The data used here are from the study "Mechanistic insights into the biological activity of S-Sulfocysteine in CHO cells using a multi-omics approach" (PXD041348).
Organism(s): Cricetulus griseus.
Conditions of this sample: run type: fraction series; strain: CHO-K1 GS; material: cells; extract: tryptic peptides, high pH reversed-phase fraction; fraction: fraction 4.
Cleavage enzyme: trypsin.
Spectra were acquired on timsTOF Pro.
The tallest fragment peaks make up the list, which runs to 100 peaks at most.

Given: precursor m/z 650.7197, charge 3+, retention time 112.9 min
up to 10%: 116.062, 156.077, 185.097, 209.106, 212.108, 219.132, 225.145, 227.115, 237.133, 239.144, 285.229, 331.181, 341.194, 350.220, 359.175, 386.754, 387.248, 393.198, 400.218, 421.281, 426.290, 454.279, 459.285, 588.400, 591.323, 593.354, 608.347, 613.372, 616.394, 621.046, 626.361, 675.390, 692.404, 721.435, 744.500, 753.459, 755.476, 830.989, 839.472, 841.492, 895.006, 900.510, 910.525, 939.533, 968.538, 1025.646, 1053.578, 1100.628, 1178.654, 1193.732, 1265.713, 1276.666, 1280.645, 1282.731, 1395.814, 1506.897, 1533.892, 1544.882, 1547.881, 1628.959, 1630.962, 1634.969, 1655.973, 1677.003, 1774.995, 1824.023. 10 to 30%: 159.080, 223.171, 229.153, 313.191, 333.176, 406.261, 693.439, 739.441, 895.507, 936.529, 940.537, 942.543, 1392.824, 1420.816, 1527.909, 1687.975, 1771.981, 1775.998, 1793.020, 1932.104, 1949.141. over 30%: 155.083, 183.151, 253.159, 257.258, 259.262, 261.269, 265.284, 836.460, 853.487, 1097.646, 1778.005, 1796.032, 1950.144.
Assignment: [TMTpro]-TPLRPLDPSRLPGIN
ID confidence: 45%
Alternatives: nothing close
Assignments: y_8 = 853.49, p = 1950.14, b_7 = 1097.65, y_8-NH3 = 836.46, b_10-NH3 = 1420.82, b_13-NH3 = 1687.98, b_1 = 406.26, b_3 = 616.39, b_11-NH3 = 1533.89, b_4-NH3 = 755.48, b_12-NH3 = 1630.96, y_11 = 1178.65, y_4 = 400.22, y_14 = 1544.88, a_3 = 588.40, b_4++ = 386.75